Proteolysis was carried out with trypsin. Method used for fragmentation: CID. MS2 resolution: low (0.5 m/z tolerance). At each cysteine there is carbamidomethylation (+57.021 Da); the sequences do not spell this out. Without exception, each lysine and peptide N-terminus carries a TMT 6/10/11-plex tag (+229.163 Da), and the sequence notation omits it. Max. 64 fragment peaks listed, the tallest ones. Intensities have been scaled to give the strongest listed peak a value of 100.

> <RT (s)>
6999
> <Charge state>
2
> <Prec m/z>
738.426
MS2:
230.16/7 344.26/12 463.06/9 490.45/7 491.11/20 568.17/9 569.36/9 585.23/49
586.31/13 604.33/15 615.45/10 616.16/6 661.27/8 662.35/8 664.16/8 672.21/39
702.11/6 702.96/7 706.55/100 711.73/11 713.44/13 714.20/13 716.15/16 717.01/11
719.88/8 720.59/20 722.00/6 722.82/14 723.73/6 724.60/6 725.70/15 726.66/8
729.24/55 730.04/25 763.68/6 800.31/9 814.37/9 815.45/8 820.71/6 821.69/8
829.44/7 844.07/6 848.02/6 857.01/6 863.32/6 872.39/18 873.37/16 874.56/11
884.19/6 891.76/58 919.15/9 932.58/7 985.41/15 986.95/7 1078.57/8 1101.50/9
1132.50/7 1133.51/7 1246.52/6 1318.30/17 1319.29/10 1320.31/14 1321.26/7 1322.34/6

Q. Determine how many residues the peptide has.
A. The peptide is 11 residues long.

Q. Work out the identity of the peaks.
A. 585.23 (y5), 872.39 (y8 +GTE), 985.41 (y9 +L), 1132.50 (y10 +F), 344.26 (b1 +N), 491.11 (b2 +F), 604.33 (b3 +L), 661.27 (b4 +G), 1101.50 (b8), 568.17 (y5-17), 463.06 (a2), 863.32 (a6), 729.24 (prec-18(2+))

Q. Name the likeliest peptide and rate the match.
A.
1. NFLGTEPIISR (99%)

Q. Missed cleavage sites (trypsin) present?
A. No, none.

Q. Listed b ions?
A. b1, b2, b3, b4 and b8.

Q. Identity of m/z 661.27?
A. For m/z 661.27, the assignment is b4: the first 4 residues (NFLG), charge 1+.

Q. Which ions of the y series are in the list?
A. y5, y8, y9 and y10.